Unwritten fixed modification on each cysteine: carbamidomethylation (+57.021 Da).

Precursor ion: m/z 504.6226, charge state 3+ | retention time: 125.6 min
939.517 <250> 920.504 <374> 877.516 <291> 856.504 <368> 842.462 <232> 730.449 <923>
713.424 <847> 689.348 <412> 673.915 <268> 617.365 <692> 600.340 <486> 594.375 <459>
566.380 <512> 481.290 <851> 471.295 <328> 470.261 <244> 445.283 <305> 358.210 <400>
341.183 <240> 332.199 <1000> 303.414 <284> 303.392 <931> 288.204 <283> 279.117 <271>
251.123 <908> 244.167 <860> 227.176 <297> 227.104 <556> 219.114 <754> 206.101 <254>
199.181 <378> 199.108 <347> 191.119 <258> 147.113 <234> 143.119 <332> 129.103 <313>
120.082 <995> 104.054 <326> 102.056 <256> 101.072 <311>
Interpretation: FALLQPELEINPK [0.99]
Modifications: none; Molecular formula: C71H114N16O20; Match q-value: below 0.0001; Species: Drosophila melanogaster; Residues whose order the peaks leave open: F1-A2
Peaks accounted for: 332.20 -> b3 | 120.08 -> imm(F) | 244.17 -> y2 | 713.42 -> y6 | 219.11 -> b2 | 600.34 -> y5 | 358.21 -> y3 | 471.30 -> y4 | 129.10 -> y1-H2O | 101.07 -> imm(Q) | 445.28 -> b4 | 191.12 -> a2 | 102.06 -> imm(E) | 939.52 -> y8 | 470.26 -> y8++ | 341.18 -> y3-NH3 | 147.11 -> y1 | 842.46 -> y7

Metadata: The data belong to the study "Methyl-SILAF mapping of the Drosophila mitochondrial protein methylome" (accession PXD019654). This sample is of Drosophila melanogaster origin. The study maps mitochondrial protein methylation in Drosophila larvae using stable isotope labelling of amino acids in flies (methyl-SILAF) on holidic food. These runs appear to test whether folate species contribute methyl groups to proteins: larvae were fed heavy-labelled serine and total lysates were compared with a background run. Enzyme used for proteolysis: trypsin. The fragments were produced by HCD.